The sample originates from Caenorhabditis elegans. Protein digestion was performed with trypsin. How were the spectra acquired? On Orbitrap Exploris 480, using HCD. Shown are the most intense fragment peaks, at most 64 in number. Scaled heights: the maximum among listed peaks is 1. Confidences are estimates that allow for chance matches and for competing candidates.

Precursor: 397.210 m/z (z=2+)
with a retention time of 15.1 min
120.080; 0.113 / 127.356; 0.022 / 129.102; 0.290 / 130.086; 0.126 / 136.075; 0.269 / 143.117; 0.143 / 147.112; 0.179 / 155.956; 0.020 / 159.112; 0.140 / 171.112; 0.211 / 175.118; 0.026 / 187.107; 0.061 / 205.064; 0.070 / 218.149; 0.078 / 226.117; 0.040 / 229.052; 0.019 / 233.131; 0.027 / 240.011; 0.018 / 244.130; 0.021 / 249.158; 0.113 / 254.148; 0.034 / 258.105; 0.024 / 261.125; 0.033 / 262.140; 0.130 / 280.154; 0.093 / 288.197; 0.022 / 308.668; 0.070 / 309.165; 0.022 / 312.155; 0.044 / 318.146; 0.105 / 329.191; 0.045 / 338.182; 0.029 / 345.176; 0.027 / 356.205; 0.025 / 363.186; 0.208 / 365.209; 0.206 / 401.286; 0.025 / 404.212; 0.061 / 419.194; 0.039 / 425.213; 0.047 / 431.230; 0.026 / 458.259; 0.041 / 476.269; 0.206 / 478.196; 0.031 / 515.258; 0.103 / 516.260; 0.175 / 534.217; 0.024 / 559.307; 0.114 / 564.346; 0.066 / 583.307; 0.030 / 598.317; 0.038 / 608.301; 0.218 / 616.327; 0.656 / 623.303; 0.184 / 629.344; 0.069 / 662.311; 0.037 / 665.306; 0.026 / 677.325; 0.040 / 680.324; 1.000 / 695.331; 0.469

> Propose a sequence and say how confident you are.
{"LGM(ox)LTDK": "very strong"}

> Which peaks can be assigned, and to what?
y1-H2O = 129.102; y1-NH3 = 130.086; a2 = 143.117; y1 = 147.112; b2 = 171.112; y2-H2O = 244.130; b3-CH4SO = 254.148; y2 = 262.140; y5-CH4SO++ = 280.154; y5++ = 312.155; b3 = 318.146; y3-H2O = 345.176; y3 = 363.186; prec-CH4SO++ = 365.209; GM(ox)LT internal = 419.194; b4 = 431.230; y4-H2O = 458.259; y4 = 476.269; y5-CH4SO = 559.307; b6-CH4SO = 583.307; y6-CH4SO = 616.327; y5 = 623.303; y6-H2O = 662.311; y6 = 680.324

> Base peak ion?
Assignment for m/z 680.324: y6, i.e. the last 6 residues (GMLTDK), charge 1+.

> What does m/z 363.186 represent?
The ion observed at m/z 363.186 is y3. It represents the last 3 residues (TDK), charge 1+.